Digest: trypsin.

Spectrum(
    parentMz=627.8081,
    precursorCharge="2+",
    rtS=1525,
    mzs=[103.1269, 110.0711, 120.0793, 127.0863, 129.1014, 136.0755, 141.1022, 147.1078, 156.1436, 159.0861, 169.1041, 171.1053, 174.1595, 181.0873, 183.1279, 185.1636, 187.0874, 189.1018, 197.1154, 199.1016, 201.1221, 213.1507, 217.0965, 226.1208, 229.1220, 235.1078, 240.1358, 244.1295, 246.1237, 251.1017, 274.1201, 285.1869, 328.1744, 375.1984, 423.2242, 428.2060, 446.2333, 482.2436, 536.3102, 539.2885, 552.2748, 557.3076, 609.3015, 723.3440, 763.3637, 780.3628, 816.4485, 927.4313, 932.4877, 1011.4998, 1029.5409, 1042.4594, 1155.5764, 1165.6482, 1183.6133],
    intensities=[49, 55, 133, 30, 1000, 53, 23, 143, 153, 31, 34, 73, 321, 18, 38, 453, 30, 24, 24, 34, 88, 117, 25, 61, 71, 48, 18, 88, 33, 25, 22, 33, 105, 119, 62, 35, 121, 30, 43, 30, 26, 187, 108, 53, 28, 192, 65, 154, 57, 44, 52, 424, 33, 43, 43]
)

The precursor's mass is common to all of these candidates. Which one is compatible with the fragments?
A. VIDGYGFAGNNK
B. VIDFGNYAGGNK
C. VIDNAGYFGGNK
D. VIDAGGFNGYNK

VIDFGNYAGGNK, labeled B.

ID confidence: confident
Fragment annotation:
120.0793 → F immonium
129.1014 → y(1)-H2O
136.0755 → Y immonium
185.1636 → a(2)
244.1295 → y(2)-NH3
375.1984 → y(4)
446.2333 → y(5)
609.3015 → y(6)
723.3440 → y(7)
780.3628 → y(8)
927.4313 → y(9)
1042.4594 → y(10)